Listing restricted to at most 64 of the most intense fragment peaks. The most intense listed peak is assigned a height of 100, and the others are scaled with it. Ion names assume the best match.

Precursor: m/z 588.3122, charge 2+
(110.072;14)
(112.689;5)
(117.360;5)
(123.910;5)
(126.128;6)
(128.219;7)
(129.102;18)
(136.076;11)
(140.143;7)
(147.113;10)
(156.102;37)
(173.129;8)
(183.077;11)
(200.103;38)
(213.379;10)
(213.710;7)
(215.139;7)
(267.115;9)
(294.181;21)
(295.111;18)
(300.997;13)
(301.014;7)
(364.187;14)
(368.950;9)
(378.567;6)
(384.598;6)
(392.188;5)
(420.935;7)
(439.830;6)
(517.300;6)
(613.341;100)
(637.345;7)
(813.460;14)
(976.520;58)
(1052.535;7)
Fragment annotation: 613.341 -> y6+; 813.460 -> y7+ +K(+72.02); 976.520 -> y8+ +Y; 200.103 -> b2+ +AQ; 183.077 -> b2-NH3+; 364.187 -> internal-YK(+72.02); 136.076 -> imm(Y)
Putative peptide: AQYK(+72.02)PGQGVR (tentative, 40%)
Measured neutral mass: 1174.610 Da

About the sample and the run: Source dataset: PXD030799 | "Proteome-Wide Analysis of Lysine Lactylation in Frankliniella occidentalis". The sample was prepared from Frankliniella sp. BIOUG14947-G11. Experimental condition: material: whole insect; extract: anti-lactyllysine immunoaffinity enrichment. The protease used was trypsin. These are HCD spectra acquired on Q Exactive HF.